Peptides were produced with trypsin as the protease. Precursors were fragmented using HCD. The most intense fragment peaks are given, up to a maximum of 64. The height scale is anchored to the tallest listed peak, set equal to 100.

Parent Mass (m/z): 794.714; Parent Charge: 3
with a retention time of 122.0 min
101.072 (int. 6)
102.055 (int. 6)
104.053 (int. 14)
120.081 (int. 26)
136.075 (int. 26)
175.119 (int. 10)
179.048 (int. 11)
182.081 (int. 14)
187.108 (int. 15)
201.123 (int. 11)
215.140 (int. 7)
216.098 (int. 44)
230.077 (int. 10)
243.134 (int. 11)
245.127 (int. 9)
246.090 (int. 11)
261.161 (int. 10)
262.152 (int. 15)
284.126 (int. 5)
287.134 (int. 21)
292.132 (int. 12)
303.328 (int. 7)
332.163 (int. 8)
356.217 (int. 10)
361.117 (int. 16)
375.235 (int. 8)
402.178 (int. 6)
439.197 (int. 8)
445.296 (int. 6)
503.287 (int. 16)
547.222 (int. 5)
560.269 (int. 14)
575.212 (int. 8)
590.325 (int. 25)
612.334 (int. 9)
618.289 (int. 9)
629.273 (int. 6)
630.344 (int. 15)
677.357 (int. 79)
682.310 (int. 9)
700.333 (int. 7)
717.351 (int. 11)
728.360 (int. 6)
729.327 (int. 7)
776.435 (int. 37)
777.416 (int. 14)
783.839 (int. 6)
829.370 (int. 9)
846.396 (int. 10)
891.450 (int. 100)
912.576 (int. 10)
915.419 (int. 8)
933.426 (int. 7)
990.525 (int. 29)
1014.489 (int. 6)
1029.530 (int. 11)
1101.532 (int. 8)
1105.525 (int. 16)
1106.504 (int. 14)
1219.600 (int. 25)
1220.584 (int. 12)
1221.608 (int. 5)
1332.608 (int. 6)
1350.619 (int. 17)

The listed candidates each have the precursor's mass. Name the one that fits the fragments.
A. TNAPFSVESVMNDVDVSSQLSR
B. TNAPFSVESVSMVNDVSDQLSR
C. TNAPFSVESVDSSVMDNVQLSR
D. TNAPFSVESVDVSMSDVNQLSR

TNAPFSVESVMNDVDVSSQLSR (A).

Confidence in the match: very high
Labelled peaks:
101.07,immonium Q
102.06,immonium E
104.05,immonium M
120.08,immonium F
175.12,y1
187.11,SV internal
201.12,LS internal
216.10,b2
230.08,ND internal
245.13,y2-NH3
246.09,MN internal
262.15,y2
287.13,b3
332.16,PFS internal
361.12,MND internal
375.24,y3
503.29,y4
560.27,PFSVE internal
590.33,y5
618.29,b6
677.36,y6
700.33,b7-NH3
717.35,b7
776.44,y7
829.37,b8-NH3
846.40,b8
891.45,y8
915.42,b9-H2O
933.43,b9
990.53,y9
1014.49,b10-H2O
1219.60,y11
1332.61,y12-H2O
1350.62,y12